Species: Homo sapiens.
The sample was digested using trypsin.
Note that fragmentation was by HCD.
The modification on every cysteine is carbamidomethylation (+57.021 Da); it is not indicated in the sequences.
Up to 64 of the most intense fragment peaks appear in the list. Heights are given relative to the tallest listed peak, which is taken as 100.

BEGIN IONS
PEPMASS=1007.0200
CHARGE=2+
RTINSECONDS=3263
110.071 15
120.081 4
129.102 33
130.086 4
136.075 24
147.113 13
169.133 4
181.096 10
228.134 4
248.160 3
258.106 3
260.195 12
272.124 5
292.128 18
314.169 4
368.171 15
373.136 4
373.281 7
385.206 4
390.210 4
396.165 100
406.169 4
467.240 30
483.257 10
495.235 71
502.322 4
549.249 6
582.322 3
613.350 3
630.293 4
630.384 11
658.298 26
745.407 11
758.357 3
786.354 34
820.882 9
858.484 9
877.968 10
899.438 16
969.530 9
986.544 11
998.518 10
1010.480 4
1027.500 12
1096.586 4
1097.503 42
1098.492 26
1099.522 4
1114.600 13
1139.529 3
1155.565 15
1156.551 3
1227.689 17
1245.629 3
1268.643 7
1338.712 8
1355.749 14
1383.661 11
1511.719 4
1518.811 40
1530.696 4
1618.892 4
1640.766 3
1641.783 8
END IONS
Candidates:
#1 [Gln->pyro-Glu]-QFHVYQLQQLDQELLK 99%
Molecular formula: C93H141N23O27
Error: -5.6 ppm
Share of listed intensity explained: 81%
Bonds covered: 14 of 15
Source protein: Cullin-7 (CUL7, Q14999)
Protein positions: 1317-1332
Organism: Homo sapiens
Neutral mass: 2012.025 Da
Residues whose order the peaks leave open: Q1-F2
Ions assigned: 110.07 = imm(H); 120.08 = imm(F); 129.10 = y1-18; 130.09 = y1-17; 136.08 = imm(Y); 147.11 = y1; 258.11 = int(QE); 260.20 = y2; 292.13 = int(YQ); 368.17 = a3; 373.14 = int(DQE); 373.28 = y3; 396.17 = b3; 467.24 = a4; 495.24 = b4; 502.32 = y4; 613.35 = y5-17; 630.38 = y5; 658.30 = b5; 745.41 = y6; 758.36 = a6; 786.35 = b6; 820.88 = b13^2+; 858.48 = y7; 877.97 = y14^2+; 899.44 = b7; 969.53 = y8-17; 986.54 = y8; 998.52 = p-17^2+; 1010.48 = b8-17; 1027.50 = b8; 1096.59 = y9-18; 1114.60 = y9; 1155.57 = b9; 1227.69 = y10; 1268.64 = b10; 1338.71 = y11-17; 1355.75 = y11; 1383.66 = b11; 1511.72 = b12; 1518.81 = y12; 1640.77 = b13